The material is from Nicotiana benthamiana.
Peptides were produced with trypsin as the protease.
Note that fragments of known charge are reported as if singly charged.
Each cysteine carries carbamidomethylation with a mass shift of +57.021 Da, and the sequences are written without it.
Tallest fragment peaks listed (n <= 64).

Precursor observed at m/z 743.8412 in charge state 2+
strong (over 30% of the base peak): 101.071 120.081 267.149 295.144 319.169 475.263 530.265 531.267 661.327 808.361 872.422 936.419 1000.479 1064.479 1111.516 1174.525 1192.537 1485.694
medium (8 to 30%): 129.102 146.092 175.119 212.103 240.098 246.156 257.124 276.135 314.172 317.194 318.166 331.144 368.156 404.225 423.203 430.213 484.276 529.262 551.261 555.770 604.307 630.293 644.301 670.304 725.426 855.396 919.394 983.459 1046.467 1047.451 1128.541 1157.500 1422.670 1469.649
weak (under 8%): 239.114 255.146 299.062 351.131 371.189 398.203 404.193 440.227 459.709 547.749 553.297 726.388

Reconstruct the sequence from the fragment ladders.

Precursor m/z 743.8412 at 2+ works out to 1485.668 Da neutral mass.

y series (read from the C-terminus; start 19.018, water plus a proton):
y1 175.119: +156.101 = R
y2 246.156: +71.037 = A
y3 317.194: +71.038 = A
y4 404.225: +87.031 = S
y5 475.263: +71.038 = A
y6 604.307: +129.044 = E
y7 661.327: +57.020 = G
y8 808.361: +147.034 = M(+15.99)
y9 936.419: +128.058 = Q
y10 1064.479: +128.060 = Q
y11 1192.537: +128.058 = Q
The gap from the last y ion to the whole peptide (MH+) is 294.14, which corresponds to a mass that would fit F + F

We read the b series from the N-terminus, starting from a proton (1.007):
b2 295.144: +294.137 = a mass that would fit F + F
b3 423.203: +128.059 = Q
b4 551.261: +128.058 = Q

That gives <294.137>QQQM(+15.99)GEASAAR; these steps do not settle the rest.

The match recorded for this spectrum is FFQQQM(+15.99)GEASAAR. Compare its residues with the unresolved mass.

294.137 Da is FF, whose residues add up to 294.137.
Total: 1485.667 Da calculated, 1485.668 Da from the precursor.

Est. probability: 0.99
Peak identities: [(175.119, "y1 +R"), (246.156, "y2 +A"), (317.194, "y3 +A"), (404.225, "y4 +S"), (475.263, "y5 +A"), (604.307, "y6 +E"), (661.327, "y7 +G"), (808.361, "y8 +M(+15.99)"), (936.419, "y9 +Q"), (1064.479, "y10 +Q"), (1192.537, "y11 +Q"), (670.304, "y12(2+) +F"), (295.144, "b2 +FF"), (423.203, "b3 +Q"), (551.261, "b4 +Q"), (644.301, "y7-NH3"), (872.422, "y9-CH4SO"), (919.394, "y9-NH3"), (459.709, "y9-H2O(2+)"), (1000.479, "y10-CH4SO"), (1046.467, "y10-H2O"), (1047.451, "y10-NH3"), (1128.541, "y11-CH4SO"), (1174.525, "y11-H2O"), (267.149, "a2"), (257.124, "int QQ"), (276.135, "int FQ"), (404.193, "int FQQ"), (101.071, "Imm-Q"), (120.081, "Imm-F")]